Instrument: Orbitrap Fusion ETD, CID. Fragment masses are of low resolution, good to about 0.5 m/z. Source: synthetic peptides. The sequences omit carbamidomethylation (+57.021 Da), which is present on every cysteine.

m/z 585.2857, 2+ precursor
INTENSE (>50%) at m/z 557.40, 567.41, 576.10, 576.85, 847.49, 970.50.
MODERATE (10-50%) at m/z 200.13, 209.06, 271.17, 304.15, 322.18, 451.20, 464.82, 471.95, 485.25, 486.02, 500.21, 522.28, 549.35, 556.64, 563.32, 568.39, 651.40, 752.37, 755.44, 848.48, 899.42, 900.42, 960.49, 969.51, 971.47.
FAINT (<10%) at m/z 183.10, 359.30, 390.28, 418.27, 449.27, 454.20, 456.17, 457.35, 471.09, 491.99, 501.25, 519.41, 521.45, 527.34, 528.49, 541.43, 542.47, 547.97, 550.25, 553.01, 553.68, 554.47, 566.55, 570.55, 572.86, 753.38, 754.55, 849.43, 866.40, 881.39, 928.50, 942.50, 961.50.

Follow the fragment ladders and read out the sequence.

Neutral precursor mass: 1168.557 Da, from m/z 585.2857 at charge 2+.

y series, C-terminal residue first, counted from water plus a proton (19.018):
y2 304.15: +285.13 = maybe E + R, or V + W; order not shown
y3 451.20: +147.05 = F
y4 522.28: +71.08 = A
y5 651.40: +129.12 = E
y6 752.37: +100.97 = T
y7 899.42: +147.05 = F
y8 970.50: +71.08 = A
End of the y ladder to MH+: 199.06 = maybe A + K/Q; order not shown

Starting from a proton (1.007), the b series reads from the N-terminus:
b2 200.13: +199.12 = maybe A + K/Q; order not shown
b3 271.17: +71.04 = A
b4 418.27: +147.10 = F
b5 519.41: +101.14 = T
b ion 866.40: +346.99 = a gap that this step does not resolve
Gap between the last b ion and the whole peptide (MH+, less water): 285.15 = maybe E + R, or V + W; order not shown

Partial sequence: {199.12}AFTEAF{285.13}.

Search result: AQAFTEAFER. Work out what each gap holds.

Gap 199.12 -> AQ (199.096)
Gap 285.13 -> ER (285.144)
The whole peptide comes to 1168.551 Da, against 1168.557 measured.

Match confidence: confident, 99%
Identified fragments: 183.10 b2-NH3 | 200.13 b2 | 271.17 b3 | 304.15 y2 | 390.28 a4 | 418.27 b4 | 451.20 y3 | 519.41 b5 | 522.28 y4 | 576.10 prec-H2O++ | 651.40 y5 | 752.37 y6 | 753.38 y6 iso1 | 866.40 b8 | 881.39 y7-H2O | 899.42 y7 | 900.42 y7 iso1 | 970.50 y8 | 971.47 y8 iso1